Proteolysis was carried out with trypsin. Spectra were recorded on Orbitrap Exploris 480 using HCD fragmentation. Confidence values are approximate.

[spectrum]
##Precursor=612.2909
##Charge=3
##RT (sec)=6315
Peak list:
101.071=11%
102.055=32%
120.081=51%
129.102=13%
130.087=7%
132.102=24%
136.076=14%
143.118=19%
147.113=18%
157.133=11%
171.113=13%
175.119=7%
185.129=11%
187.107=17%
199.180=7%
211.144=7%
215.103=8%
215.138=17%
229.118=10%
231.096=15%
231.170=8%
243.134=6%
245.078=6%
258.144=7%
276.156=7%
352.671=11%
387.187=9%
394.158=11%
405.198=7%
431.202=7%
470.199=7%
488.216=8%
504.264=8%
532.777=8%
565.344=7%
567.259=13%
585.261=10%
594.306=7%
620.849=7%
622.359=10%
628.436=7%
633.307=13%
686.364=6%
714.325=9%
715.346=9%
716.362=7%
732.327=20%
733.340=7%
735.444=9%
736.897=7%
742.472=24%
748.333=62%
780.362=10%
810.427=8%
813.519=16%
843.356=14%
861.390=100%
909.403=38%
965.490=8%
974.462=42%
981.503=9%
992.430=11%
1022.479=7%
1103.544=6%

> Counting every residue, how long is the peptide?
A total of 15 residues.

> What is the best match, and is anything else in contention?
ESRDPFEILDEVEEK (0.90)

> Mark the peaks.
a1 at 102.055; F immonium at 120.081; y1-18 at 129.102; y1-17 at 130.087; y1 at 147.113; int(EI-28) at 215.138; int(LD) at 229.118; int(EI) at 243.134; int(DE) at 245.078; y2-18 at 258.144; y2 at 276.156; y3-18 at 387.187; y3 at 405.198; b4-18 at 470.199; b4 at 488.216; y4 at 504.264; b5-18 at 567.259; b5 at 585.261; y5 at 633.307; b6-18 at 714.325; b6 at 732.327; y6 at 748.333; b13(2+) at 780.362; b7-18 at 843.356; b8 at 974.462; y9 at 1103.544

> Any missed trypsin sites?
Missed sites: 1, after R3.

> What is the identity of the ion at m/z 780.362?
The peak at m/z 780.362 is assigned to b13(2+), which represents the first 13 residues (ESRDPFEILDEVE), charge 2+.

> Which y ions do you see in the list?
y1, y2, y3, y4, y5, y6 and y9.

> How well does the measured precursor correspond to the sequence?
A theoretical m/z of 612.2950 puts the error at -6.7 ppm.